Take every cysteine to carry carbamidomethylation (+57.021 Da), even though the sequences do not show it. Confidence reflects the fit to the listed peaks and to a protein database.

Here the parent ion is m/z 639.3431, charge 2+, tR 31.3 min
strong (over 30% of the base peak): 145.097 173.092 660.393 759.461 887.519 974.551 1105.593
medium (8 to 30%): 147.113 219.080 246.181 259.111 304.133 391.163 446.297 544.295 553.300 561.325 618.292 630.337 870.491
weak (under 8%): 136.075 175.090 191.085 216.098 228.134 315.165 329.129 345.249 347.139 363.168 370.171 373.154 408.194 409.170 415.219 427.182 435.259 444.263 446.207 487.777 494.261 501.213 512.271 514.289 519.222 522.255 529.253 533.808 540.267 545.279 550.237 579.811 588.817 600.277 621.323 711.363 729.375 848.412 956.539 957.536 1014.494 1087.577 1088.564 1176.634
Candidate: TAMSQVVDTVVK (0.99)
Modified residues: none | Chemical formula: C54H96N14O19S | Theoretical neutral mass: 1276.6697 Da | Mass error: +1.5 ppm | Matched intensity: 88% | Backbone bonds with an ion: 11 of 11 | Source protein: Prospero homeobox protein 1 (Prox1, P48437) | Residues: 358-369
Assigned peaks: 145.097 a2 | 147.113 y1 | 173.092 b2 | 191.085 internal MS-CO | 216.098 internal SQ | 219.080 internal MS | 228.134 internal QV | 246.181 y2 | 304.133 b3 | 315.165 internal SQV | 329.129 internal MSQ-H2O | 345.249 y3 | 347.139 internal MSQ | 363.168 a4 | 373.154 b4-H2O | 391.163 b4 | 415.219 internal VVDT | 435.259 y8-H2O 2+ | 444.263 y8 2+ | 446.207 internal MSQV | 446.297 y4 | 487.777 y9 2+ | 501.213 b5-H2O | 519.222 b5 | 544.295 y5-NH3 | 553.300 y10 2+ | 561.325 y5 | 579.811 y11-H2O 2+ | 588.817 y11 2+ | 600.277 b6-H2O | 618.292 b6 | 630.337 precursor-H2O 2+ | 660.393 y6 | 759.461 y7 | 870.491 y8-NH3 | 887.519 y8 | 956.539 y9-H2O | 974.551 y9 | 1014.494 b10-H2O | 1087.577 y10-H2O | 1088.564 y10-NH3 | 1105.593 y10 | 1176.634 y11

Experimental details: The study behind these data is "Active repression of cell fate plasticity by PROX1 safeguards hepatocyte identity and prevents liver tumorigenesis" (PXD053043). This sample is of Mus musculus origin. Recorded for this sample: strain: C57BL/6N; extract: nuclear lysate immunoprecipitation. The digest was prepared with trypsin. The spectra come from Orbitrap Exploris 480, and fragmentation was by HCD.